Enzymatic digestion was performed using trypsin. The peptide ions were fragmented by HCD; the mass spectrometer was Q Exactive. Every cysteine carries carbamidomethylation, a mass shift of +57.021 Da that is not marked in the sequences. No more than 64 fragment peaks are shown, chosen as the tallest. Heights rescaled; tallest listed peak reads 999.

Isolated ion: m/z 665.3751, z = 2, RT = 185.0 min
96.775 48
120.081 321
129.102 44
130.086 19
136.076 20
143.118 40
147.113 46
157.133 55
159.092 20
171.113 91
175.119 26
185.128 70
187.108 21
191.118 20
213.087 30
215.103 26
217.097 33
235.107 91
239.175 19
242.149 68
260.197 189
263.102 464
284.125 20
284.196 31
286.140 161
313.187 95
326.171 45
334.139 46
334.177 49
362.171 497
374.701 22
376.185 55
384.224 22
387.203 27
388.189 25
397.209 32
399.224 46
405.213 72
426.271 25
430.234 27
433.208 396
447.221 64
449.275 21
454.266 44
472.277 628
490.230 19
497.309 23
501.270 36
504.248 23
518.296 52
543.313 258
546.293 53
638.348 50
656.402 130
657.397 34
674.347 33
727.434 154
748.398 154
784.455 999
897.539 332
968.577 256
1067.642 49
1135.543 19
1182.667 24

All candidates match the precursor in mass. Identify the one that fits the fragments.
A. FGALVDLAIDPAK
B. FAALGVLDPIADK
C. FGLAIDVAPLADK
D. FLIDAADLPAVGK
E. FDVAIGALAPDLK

E, namely FDVAIGALAPDLK. The b and y ion matches total 5 for A, 3 for B, 3 for C, 2 for D and 17 for E.

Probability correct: 99%
Fragment annotation: 147.11: y1, 260.20: y2, 472.28: y4, 543.31: y5, 656.40: y6, 727.43: y7, 784.46: y8, 897.54: y9, 449.28: y9^2+, 968.58: y10, 1067.64: y11, 1182.67: y12, 263.10: b2, 362.17: b3, 433.21: b4, 546.29: b5, 674.35: b7, 129.10: y1-H2O, 130.09: y1-NH3, 454.27: y4-H2O, 235.11: a2, 334.18: a3, 405.21: a4, 518.30: a5, 143.12: int(VA-CO), 157.13: int(AI-CO), 171.11: int(VA), 185.13: int(AI), 187.11: int(DV-CO), 213.09: int(PD), 215.10: int(DV), 242.15: int(AIG), 284.13: int(APD), 284.20: int(VAI), 286.14: int(DVA), 313.19: int(AIGA), 326.17: int(PDL), 397.21: int(LAPD), 399.22: int(DVAI), 120.08: Imm-F